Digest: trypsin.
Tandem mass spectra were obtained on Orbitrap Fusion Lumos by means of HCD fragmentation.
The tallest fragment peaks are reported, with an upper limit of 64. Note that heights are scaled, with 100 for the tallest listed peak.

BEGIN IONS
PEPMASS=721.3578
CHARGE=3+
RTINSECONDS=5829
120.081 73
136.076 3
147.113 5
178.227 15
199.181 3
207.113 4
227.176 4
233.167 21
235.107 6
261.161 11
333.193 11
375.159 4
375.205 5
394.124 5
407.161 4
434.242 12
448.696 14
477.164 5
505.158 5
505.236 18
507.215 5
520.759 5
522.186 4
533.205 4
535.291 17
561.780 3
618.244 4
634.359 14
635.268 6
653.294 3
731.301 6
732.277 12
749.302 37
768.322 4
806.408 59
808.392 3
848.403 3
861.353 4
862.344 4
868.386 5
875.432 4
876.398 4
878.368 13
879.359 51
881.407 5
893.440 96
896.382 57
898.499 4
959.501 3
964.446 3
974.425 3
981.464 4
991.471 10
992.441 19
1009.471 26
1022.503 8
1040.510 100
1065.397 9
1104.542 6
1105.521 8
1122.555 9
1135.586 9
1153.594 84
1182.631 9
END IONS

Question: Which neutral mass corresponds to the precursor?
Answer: By the relation M = (m/z − 1.00728) × 3, M is 2161.052 Da.

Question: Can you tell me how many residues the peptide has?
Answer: Residue count: 18.

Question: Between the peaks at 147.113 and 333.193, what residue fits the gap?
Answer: Peak-to-peak difference 186.080; matches tryptophan (W), residue mass 186.079.

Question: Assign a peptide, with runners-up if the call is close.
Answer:
- QDDYLNFILFSGDVTTWK [99%]

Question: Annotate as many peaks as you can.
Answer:
147.11  y1
333.19  y2
434.24  y3
535.29  y4
634.36  y5
806.41  y7
893.44  y8
1040.51  y9
520.76  y9++
1153.59  y10
522.19  b4
635.27  b5
896.38  b7
1009.47  b8
1122.56  b9
875.43  y8-H2O
1022.50  y9-H2O
1135.59  y10-H2O
505.16  b4-NH3
618.24  b5-NH3
731.30  b6-H2O
878.37  b7-H2O
879.36  b7-NH3
992.44  b8-NH3
1104.54  b9-H2O
1105.52  b9-NH3
868.39  a7
199.18  internal IL-CO
207.11  internal FS-CO
227.18  internal IL
233.17  internal FI-CO
235.11  internal FS
261.16  internal FI
375.21  internal LNF
394.12  internal DDY
407.16  internal FSGD
120.08  imm(F)
136.08  imm(Y)

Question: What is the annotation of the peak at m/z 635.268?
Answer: The annotation at m/z 635.268 is b5, which stands for the first 5 residues (QDDYL), charge 1+.

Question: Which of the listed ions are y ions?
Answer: y1, y2, y3, y4, y5, y7, y8, y9 and y10.

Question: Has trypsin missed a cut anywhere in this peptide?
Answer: No missed sites.

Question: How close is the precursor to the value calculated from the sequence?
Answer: Using the theoretical m/z of 721.3529, one obtains an error of +6.8 ppm.